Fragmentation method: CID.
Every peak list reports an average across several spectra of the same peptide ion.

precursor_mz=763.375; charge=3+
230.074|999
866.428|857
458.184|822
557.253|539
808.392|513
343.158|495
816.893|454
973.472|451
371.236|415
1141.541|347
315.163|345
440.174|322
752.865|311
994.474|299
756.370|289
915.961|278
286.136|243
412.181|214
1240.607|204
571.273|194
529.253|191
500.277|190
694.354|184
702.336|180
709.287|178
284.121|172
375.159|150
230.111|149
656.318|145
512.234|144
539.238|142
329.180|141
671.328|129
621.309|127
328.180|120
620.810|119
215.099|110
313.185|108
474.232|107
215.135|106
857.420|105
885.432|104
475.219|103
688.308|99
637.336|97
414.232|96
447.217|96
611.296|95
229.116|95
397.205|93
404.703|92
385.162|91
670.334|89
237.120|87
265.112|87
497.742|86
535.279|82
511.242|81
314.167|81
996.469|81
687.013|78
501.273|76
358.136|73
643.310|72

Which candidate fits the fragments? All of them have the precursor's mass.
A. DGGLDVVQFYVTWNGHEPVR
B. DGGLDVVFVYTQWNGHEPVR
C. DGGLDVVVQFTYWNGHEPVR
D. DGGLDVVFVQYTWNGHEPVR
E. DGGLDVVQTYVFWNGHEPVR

E, peptide DGGLDVVQTYVFWNGHEPVR. Per candidate, the matched b and y ions number 18 for A, 17 for B, 17 for C, 17 for D and 24 for E.

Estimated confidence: 99%
Interpreted peaks:
DV internal: 215.099
LD internal: 229.116
b(3): 230.074
QT internal: 230.111
TY-CO internal: 237.120
TY internal: 265.112
GLD internal: 286.136
DVV internal: 314.167
a(4): 315.163
LDV internal: 328.180
VQT internal: 329.180
b(4): 343.158
y(3): 371.236
y(7)++: 404.703
b(5)-H2O: 440.174
b(5): 458.184
y(8)++: 497.742
y(4): 500.277
y(4) isotope: 501.273
TYVF internal: 511.242
a(6): 529.253
b(6)-H2O: 539.238
b(6): 557.253
y(9)++: 571.273
y(10)++: 620.810
y(10)++ isotope: 621.309
y(5): 637.336
b(7): 656.318
y(17)+++: 687.013
y(6): 694.354
y(11)++: 702.336
y(12)++: 752.865
y(7): 808.392
y(13)++: 816.893
y(14)-H2O++: 857.420
y(14)++: 866.428
b(9): 885.432
y(15)++: 915.961
y(16)++: 973.472
y(8): 994.474
y(9): 1141.541
y(10): 1240.607